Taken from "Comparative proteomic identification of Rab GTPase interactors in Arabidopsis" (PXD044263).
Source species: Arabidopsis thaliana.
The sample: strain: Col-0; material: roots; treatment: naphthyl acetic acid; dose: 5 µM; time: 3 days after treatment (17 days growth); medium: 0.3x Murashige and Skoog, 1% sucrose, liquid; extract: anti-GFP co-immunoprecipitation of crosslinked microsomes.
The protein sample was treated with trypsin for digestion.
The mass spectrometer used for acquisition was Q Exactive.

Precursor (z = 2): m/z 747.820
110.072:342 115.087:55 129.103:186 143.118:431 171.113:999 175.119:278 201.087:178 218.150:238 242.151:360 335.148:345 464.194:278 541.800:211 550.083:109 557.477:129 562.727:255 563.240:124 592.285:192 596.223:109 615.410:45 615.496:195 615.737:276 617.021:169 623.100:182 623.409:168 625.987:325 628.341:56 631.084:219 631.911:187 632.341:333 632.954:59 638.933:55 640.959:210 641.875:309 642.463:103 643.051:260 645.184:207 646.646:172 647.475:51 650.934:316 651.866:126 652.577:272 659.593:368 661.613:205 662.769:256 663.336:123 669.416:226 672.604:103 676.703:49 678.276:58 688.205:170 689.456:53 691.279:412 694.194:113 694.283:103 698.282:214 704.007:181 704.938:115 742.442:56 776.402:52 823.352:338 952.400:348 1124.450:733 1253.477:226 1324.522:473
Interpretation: VAAEGDEC(cam)AKEC(cam)R
Confidence: 99%
PTMs: carbamidomethylation on C8 and carbamidomethylation on C12
Monoisotopic mass: 1493.6239 Da
Matched intensity: 43%
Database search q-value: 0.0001
Stretches of unproven order: G5-D6
Fragment ions: a2 at 143.118, b2 at 171.113, y1 at 175.119, AE internal at 201.087, b3 at 242.151, y2 at 335.148, y3 at 464.194, y9(2+) at 562.727, y4 at 592.285, y11(2+) at 662.769, y5 at 663.336, y12(2+) at 698.282, y6 at 823.352, y7 at 952.400, y9 at 1124.450, y10 at 1253.477, y11 at 1324.522